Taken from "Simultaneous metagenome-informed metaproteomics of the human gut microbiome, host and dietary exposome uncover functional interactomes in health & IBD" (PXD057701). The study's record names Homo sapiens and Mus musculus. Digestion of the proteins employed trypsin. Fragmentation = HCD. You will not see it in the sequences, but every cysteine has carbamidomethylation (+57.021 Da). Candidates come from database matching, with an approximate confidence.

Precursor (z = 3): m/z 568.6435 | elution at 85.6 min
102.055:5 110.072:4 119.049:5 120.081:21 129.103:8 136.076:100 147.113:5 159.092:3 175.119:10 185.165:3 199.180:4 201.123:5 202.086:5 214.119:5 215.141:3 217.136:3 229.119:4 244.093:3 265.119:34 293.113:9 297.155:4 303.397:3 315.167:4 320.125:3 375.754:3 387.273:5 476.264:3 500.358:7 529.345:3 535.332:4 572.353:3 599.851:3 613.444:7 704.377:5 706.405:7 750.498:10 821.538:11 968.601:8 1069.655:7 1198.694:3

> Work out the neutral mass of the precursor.
With 1.00728 as the proton mass, (m/z − 1.00728) × 3 = 1702.909 Da.

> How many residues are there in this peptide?
Peptide length = 15 residues.

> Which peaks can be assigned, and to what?
175.12 [y1]; 387.27 [y3]; 500.36 [y4]; 613.44 [y5]; 750.50 [y6]; 375.75 [y6 2+]; 821.54 [y7]; 968.60 [y8]; 1069.66 [y9]; 535.33 [y9 2+]; 1198.69 [y10]; 599.85 [y10 2+]; 706.41 [y13 2+]; 293.11 [b2]; 265.12 [a2]; 201.12 [int. VE-CO]; 214.12 [int. GGV]; 229.12 [int. VE]; 244.09 [int. EGG]; 102.06 [E immonium]; 110.07 [H immonium]; 120.08 [F immonium]; 136.08 [Y immonium]

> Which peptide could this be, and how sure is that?
YEGGVETFAHLIVLR (99%)